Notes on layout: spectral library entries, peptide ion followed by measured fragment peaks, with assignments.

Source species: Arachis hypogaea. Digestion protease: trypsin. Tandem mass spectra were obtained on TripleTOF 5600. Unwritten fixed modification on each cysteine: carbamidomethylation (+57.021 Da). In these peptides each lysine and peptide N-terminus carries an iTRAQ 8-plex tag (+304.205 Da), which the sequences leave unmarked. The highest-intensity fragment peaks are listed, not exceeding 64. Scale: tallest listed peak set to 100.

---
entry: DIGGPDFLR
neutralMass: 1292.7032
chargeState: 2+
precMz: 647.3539
peak_list:
- [136.070, 2]
- [141.100, 2]
- [143.100, 3]
- [145.109, 2]
- [147.111, 2]
- [159.095, 2]
- [160.111, 3]
- [163.103, 2]
- [175.117, 8, "y1"]
- [201.182, 8]
- [203.179, 3]
- [213.086, 4]
- [219.195, 4]
- [221.193, 2]
- [270.109, 2]
- [288.205, 2, "y2"]
- [305.215, 2]
- [323.220, 2]
- [360.155, 2, "PDF internal"]
- [418.298, 2]
- [420.205, 1]
- [420.234, 21, "b1"]
- [420.258, 3]
- [429.172, 1]
- [435.267, 14, "y3"]
- [435.285, 9]
- [451.308, 5]
- [451.327, 2]
- [477.258, 2]
- [505.323, 2, "a2"]
- [533.336, 4]
- [590.352, 2, "b3"]
- [594.830, 2]
- [634.370, 2]
- [638.355, 2, "precursor-H2O 2+"]
- [651.377, 2]
- [704.365, 2, "y6"]
- [761.390, 6, "y7"]
- [761.407, 3]
- [761.422, 2]
- [859.429, 3]
- [859.463, 9, "b6"]
- [874.464, 20, "y8"]
- [874.504, 10]
- [875.527, 2]
- [876.456, 2]
- [884.485, 2]
- [972.504, 2]
- [978.511, 2, "a7"]
- [989.504, 13]
- [989.539, 10]
- [990.482, 2]
- [1005.546, 1]
- [1006.527, 2, "b7"]
- [1075.537, 4]
- [1089.583, 3]
- [1137.620, 2]
- [1147.633, 2]
- [1148.613, 2]
- [1149.600, 2]
- [1149.655, 3]
- [1150.635, 2]
- [1152.652, 3]
- [1293.709, 100, "precursor"]
Match probability: 0.98

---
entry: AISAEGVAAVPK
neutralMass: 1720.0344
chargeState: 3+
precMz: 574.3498
peak_list:
- [110.068, 12]
- [129.097, 5]
- [136.072, 11]
- [141.094, 7]
- [143.097, 10]
- [145.107, 5]
- [147.104, 8]
- [149.113, 5]
- [157.095, 5, "GV internal"]
- [161.106, 6]
- [163.106, 6]
- [171.111, 5, "VA internal"]
- [175.119, 4]
- [187.066, 4]
- [201.180, 28]
- [203.181, 11]
- [205.189, 11]
- [219.190, 24]
- [221.195, 10]
- [223.199, 9]
- [233.128, 5]
- [305.213, 13, "intact tag"]
- [375.244, 5]
- [376.245, 36, "b1"]
- [404.273, 7]
- [418.292, 6]
- [451.316, 38, "y1"]
- [489.310, 8]
- [489.325, 19]
- [489.343, 16, "b2"]
- [505.316, 6]
- [538.350, 6]
- [548.362, 10]
- [548.371, 100, "y2"]
- [558.355, 9, "b3-H2O"]
- [576.364, 19, "b3"]
- [604.386, 6]
- [629.377, 4]
- [629.391, 6, "b4-H2O"]
- [647.394, 4]
- [647.407, 16, "b4"]
- [647.435, 8, "y3"]
- [718.478, 7, "y4"]
- [776.411, 4]
- [776.433, 5]
- [776.440, 8, "b5"]
- [776.459, 15]
- [815.469, 6, "b6-H2O"]
- [833.422, 5]
- [833.454, 15]
- [833.466, 71, "b6"]
- [833.496, 32]
- [833.527, 5]
- [839.475, 4]
- [904.532, 5, "a7"]
- [932.522, 12]
- [932.530, 13, "b7"]
- [932.543, 9]
- [932.569, 4]
- [1003.546, 6]
- [1003.552, 5]
- [1003.583, 5, "b8"]
- [1003.598, 7]
- [1074.631, 7, "y8"]
Match probability: 0.99

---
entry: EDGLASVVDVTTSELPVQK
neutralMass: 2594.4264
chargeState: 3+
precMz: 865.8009
peak_list:
- [110.069, 10]
- [130.065, 10]
- [136.071, 73]
- [143.097, 13]
- [145.104, 17]
- [147.107, 13]
- [159.092, 13]
- [169.131, 10]
- [175.113, 12]
- [187.108, 16]
- [201.178, 32]
- [203.179, 14]
- [215.103, 12]
- [219.190, 24]
- [221.192, 10]
- [274.115, 14]
- [283.130, 23]
- [298.145, 10]
- [300.128, 14]
- [323.214, 31]
- [330.145, 10]
- [418.301, 16]
- [434.249, 13, "b1"]
- [451.310, 29, "y1"]
- [451.328, 27]
- [479.775, 10]
- [549.271, 13]
- [549.290, 19, "b2"]
- [557.316, 10]
- [562.365, 13]
- [579.371, 13, "y2"]
- [579.398, 12]
- [606.307, 16, "b3"]
- [645.332, 11]
- [678.446, 14, "y3"]
- [719.362, 15]
- [719.389, 26, "b4"]
- [737.388, 11]
- [775.494, 100, "y4"]
- [775.506, 11]
- [776.473, 14]
- [776.514, 13]
- [790.439, 46, "b5"]
- [859.429, 19]
- [859.442, 42, "b6-H2O"]
- [859.478, 24]
- [876.469, 10]
- [877.452, 33, "b6"]
- [877.494, 17]
- [888.609, 14]
- [948.539, 11]
- [958.502, 24]
- [958.513, 18, "b7-H2O"]
- [976.506, 13]
- [976.522, 13, "b7"]
- [976.536, 13]
- [976.569, 24]
- [1075.619, 19]
- [1076.594, 18]
- [1190.601, 22]
- [1190.632, 49, "b9"]
- [1190.680, 20]
- [1289.702, 10, "b10"]
- [1390.724, 18, "b11"]
Match probability: 0.99

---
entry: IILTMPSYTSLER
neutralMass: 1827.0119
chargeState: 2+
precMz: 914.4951
peak_list:
- [147.103, 5]
- [163.097, 3]
- [175.115, 8]
- [201.179, 7]
- [219.194, 5]
- [304.160, 5, "y2"]
- [304.219, 4]
- [305.209, 8]
- [323.222, 5]
- [390.294, 4]
- [410.222, 4]
- [418.294, 23, "b1"]
- [418.311, 9]
- [521.265, 4]
- [531.373, 10, "b2"]
- [576.332, 4]
- [629.863, 4]
- [644.471, 11, "b3"]
- [691.374, 5]
- [745.515, 7, "b4"]
- [785.367, 9]
- [876.561, 5, "b5"]
- [884.453, 12]
- [905.519, 4, "precursor-H2O 2+"]
- [908.489, 4]
- [932.507, 4]
- [932.511, 4]
- [952.477, 10, "y8"]
- [952.531, 4]
- [997.554, 8]
- [1020.514, 6]
- [1020.579, 4]
- [1083.535, 5, "y9"]
- [1096.620, 4]
- [1128.107, 5]
- [1128.142, 18]
- [1128.629, 11]
- [1128.669, 10]
- [1129.084, 4]
- [1159.623, 8]
- [1159.636, 3]
- [1159.662, 10]
- [1184.530, 4]
- [1184.575, 4, "y10"]
- [1184.628, 4]
- [1185.598, 6]
- [1205.690, 4, "b8-H2O"]
- [1210.692, 7]
- [1214.554, 4]
- [1259.703, 8]
- [1297.605, 4]
- [1297.671, 10, "y11"]
- [1358.735, 6]
- [1410.703, 9]
- [1410.754, 8, "y12"]
- [1410.798, 5]
- [1411.730, 9]
- [1412.760, 6]
- [1420.759, 4]
- [1471.864, 4]
- [1828.043, 100, "precursor"]
- [1828.111, 26]
- [2255.248, 12]
- [2742.294, 6]
Match probability: 0.99